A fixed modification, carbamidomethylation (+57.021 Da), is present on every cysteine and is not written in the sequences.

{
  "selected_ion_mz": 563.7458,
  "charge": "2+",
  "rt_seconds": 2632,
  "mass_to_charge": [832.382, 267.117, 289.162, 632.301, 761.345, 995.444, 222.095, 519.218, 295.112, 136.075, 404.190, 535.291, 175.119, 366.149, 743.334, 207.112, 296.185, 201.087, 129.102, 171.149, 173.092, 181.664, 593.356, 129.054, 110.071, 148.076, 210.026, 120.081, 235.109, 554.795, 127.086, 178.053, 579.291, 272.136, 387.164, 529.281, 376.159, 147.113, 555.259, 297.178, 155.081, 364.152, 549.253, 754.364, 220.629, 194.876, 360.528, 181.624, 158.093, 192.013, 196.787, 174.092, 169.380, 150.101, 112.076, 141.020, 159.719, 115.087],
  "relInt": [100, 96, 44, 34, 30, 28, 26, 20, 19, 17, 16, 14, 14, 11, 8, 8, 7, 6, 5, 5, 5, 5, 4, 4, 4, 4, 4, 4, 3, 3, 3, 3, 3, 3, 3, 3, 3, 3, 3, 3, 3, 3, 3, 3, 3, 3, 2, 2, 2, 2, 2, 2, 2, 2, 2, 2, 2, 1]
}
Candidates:
1. MYAEIDDNR (0.99)
Precursor mass error: +0.9 ppm
Intensity explained: 76%
Bonds covered: 8 of 8
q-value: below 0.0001
Protein match: Proteasome-associated ATPase (mpa, P9WQN5)
Location: 486-494
Measured neutral mass: 1125.477 Da
Fragment ions:
- 136.075: imm Y
- 158.093: y1-17
- 173.092: int. AE-28
- 175.119: y1
- 201.087: int. AE
- 207.112: int. YA-28
- 235.109: int. YA
- 267.117: a2
- 272.136: y2-17
- 289.162: y2
- 295.112: b2
- 364.152: int. YAE
- 366.149: b3
- 387.164: y3-17
- 404.190: y3
- 519.218: y4
- 632.301: y5
- 743.334: y6-18
- 761.345: y6
- 832.382: y7
- 995.444: y8

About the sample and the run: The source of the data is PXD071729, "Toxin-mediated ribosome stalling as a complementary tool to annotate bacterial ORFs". Sample: Mycobacterium tuberculosis H37Rv. For digestion, trypsin was used. The spectra were recorded on Orbitrap Eclipse.